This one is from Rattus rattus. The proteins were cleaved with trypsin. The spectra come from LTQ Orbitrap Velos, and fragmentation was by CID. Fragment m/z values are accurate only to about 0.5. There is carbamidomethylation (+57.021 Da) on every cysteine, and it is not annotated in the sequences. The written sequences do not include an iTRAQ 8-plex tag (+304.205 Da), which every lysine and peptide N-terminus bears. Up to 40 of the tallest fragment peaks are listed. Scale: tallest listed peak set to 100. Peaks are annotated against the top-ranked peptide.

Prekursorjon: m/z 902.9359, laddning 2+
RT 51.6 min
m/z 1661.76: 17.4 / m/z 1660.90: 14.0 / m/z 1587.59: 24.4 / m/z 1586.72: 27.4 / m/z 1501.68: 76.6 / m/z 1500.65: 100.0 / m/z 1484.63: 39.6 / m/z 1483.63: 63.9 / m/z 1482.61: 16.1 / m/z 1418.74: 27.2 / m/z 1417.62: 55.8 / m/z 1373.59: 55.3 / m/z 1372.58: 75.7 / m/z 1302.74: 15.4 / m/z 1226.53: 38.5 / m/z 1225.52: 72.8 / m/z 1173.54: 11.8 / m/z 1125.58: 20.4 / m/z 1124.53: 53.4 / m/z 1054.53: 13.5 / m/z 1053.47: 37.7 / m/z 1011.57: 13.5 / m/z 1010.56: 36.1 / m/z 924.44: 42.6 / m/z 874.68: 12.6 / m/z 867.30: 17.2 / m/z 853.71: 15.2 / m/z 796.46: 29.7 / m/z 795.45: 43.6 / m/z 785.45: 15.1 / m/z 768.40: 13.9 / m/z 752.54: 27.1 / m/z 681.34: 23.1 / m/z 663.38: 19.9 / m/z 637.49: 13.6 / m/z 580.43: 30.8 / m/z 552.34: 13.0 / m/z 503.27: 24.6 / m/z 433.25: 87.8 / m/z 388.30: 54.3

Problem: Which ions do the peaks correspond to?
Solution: 388.30 -> y3 | 433.25 -> b1 | 503.27 -> y4 | 552.34 -> a2 | 580.43 -> b2 | 663.38 -> b3-H2O | 681.34 -> b3 | 752.54 -> b4 | 795.45 -> y6 | 924.44 -> y7 | 1010.56 -> b6 | 1011.57 -> b6 13C | 1053.47 -> y8 | 1054.53 -> y8 13C | 1124.53 -> y9 | 1125.58 -> y9 13C | 1173.54 -> b7 | 1225.52 -> y10 | 1226.53 -> y10 13C | 1302.74 -> b8 | 1372.58 -> y11 | 1373.59 -> y11 13C | 1417.62 -> b9 | 1418.74 -> b9 13C

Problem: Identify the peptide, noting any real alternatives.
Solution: {"QFTAEEYEDVNR": 0.99}

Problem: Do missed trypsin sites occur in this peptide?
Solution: None were missed.

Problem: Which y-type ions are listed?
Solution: y3, y4, y6, y7, y8, y9, y10 and y11.

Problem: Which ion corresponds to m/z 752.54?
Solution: That's b4 at m/z 752.54, in other words the first 4 residues (QFTA), charge 1+.